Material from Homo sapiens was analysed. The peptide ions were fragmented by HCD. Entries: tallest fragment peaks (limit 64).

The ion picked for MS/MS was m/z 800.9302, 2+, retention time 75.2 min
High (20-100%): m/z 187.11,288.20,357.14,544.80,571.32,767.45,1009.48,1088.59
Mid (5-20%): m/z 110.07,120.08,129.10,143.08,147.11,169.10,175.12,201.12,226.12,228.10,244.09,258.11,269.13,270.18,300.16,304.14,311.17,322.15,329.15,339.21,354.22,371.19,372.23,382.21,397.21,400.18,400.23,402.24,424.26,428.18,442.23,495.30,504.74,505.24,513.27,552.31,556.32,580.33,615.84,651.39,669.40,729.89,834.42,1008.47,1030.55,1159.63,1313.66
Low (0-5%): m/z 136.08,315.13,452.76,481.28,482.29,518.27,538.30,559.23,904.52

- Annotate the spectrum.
  175.12,y1 +R
288.20,y2 +L
571.32,y5 +PAD
767.45,y7 +PV
452.76,y8^2 +H
1088.59,y10 +PS
544.80,y10^2
1159.63,y11 +A
615.84,y12^2 +A
729.89,y14^2 +LD
143.08,b2 +AA
371.19,b4 +LD
442.23,b5 +A
513.27,b6 +A
834.42,b9 +PSH
1030.55,b11 +PV
1313.66,b14 +PAD
169.10,internal AP
258.11,internal DAA
300.16,internal ALD
304.14,internal PSH-H2O
322.15,internal PSH
397.21,internal PADL
518.27,internal PSHPV
110.07,immonium H

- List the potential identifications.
  #1 AALDAAPSHPVPADLR	very strong, 99%

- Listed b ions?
  b2, b4, b5, b6, b9, b11 and b14.

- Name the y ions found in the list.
  y1, y2, y5, y7, y8, y10, y11, y12 and y14.

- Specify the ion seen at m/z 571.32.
  The ion y5 accounts for m/z 571.32: the last 5 residues (PADLR), charge 1+.